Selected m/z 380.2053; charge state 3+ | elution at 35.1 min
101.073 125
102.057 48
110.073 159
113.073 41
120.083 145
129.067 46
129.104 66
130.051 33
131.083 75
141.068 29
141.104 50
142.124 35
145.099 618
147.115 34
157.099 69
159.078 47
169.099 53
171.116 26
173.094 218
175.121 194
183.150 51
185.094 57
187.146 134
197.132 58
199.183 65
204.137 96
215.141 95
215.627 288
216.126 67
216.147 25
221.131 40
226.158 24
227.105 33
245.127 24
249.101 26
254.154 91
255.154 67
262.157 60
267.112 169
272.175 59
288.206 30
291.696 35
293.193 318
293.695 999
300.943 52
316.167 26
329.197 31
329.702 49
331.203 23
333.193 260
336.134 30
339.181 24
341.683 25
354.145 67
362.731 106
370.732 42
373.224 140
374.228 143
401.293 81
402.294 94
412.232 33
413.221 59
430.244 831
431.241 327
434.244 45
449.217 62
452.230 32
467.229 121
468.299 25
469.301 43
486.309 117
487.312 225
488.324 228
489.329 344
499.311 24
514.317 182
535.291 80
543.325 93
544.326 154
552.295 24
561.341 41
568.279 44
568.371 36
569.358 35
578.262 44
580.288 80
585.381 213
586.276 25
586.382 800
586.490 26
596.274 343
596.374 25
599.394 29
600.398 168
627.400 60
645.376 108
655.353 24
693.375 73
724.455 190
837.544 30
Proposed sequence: HESLELPASR
Chance of being right: 99%
Lower-ranked matches: nothing close
Formula: C48H79N15O17
Theoretical neutral mass: 1137.5778 Da
Matched intensity: 26%
Cleavages seen: 8 of 9
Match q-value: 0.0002
Fragment matches:
- 102.06: imm. E
- 110.07: imm. H
- 175.12: y1
- 215.63: y4++
- 245.13: y2-NH3
- 249.10: b2-H2O
- 262.16: y2
- 267.11: b2
- 316.17: y3-NH3
- 333.19: y3
- 336.13: b3-H2O
- 354.15: b3
- 412.23: y4-H2O
- 413.22: y4-NH3
- 430.24: y4
- 449.22: b4-H2O
- 467.23: b4
- 543.33: y5
- 568.28: a5
- 578.26: b5-H2O
- 596.27: b5
- 655.35: y6-NH3
Likely also present: VGANSHLLPINRPK (4+), giving y1 147.12, b2 157.10, y4 514.32, y5 627.40, y6 724.46, y7 837.54

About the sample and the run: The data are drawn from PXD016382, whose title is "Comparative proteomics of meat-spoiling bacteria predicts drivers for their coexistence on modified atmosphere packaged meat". Experimental condition: material: bacterial cells; medium: meat simulation medium; time: exponential growth phase. For digestion, trypsin was used. Peptides were fragmented with HCD and the spectra were recorded on Q Exactive HF-X.